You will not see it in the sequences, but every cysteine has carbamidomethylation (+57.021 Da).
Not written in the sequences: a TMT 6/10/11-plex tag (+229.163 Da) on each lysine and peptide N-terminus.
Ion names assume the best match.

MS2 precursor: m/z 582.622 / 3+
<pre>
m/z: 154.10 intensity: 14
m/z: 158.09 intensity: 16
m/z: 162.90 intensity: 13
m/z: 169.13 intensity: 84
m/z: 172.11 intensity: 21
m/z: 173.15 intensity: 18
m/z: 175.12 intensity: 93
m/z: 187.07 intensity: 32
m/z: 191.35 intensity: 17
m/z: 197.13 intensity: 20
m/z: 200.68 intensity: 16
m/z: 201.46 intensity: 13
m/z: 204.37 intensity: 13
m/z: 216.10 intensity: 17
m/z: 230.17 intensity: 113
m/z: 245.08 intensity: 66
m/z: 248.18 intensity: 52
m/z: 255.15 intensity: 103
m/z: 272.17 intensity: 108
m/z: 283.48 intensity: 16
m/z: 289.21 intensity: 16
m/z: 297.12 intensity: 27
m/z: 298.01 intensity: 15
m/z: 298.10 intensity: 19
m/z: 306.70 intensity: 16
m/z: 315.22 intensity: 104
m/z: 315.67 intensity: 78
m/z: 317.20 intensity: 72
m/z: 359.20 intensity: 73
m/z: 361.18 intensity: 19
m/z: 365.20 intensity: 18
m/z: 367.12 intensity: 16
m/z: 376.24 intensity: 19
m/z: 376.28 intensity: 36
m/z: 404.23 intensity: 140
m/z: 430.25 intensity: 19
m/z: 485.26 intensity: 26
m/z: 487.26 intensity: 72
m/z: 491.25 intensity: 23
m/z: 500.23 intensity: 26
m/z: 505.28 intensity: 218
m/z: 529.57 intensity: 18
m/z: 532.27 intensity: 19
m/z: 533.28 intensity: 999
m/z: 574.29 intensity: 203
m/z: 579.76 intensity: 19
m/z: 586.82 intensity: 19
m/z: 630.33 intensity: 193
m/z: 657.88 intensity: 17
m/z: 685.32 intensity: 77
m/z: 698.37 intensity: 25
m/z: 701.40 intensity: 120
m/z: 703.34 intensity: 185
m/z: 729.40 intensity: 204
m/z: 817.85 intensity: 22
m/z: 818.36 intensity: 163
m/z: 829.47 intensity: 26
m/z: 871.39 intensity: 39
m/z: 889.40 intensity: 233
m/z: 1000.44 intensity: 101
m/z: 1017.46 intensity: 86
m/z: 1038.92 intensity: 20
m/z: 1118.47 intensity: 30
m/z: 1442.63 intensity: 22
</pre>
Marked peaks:
175.12	y1
272.17	y2
359.20	y3
487.26	y4
574.29	y5
703.34	y6
818.36	y7
889.40	y8
1017.46	y9
317.20	b1
404.23	b2
533.28	b3
630.33	b4
729.40	b5
158.09	y1-NH3
255.15	y2-NH3
685.32	y6-H2O
871.39	y8-H2O
1000.44	y9-NH3
500.23	y9-H2O(2+)
289.21	a1
376.24	a2
505.28	a3
701.40	a5
169.13	int. PV-CO
187.07	int. AD
197.13	int. PV
216.10	int. SQ
245.08	int. DE
230.17	intact tag
Interpretation: SSEPVQADESQSPR
Probability: 99%
Calculated monoisotopic mass: 1744.8431 Da; Cleavages seen: 13 of 13; From protein: Tight junction protein ZO-3 (TJP3, O95049); Protein positions: 845-858; Observed mass: 1744.844 Da; Order taken from the database: none

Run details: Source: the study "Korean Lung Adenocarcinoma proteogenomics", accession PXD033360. The biological source of the sample is Homo sapiens. Experimental condition: material: lung tissue; clinical group: never-smoker lung adenocarcinoma without EGFR or ALK alteration; extract: tryptic peptides, high-pH reversed-phase fraction, global proteome; fraction: 21. Cleaved with trypsin. Spectra from Q Exactive, fragmentation method HCD.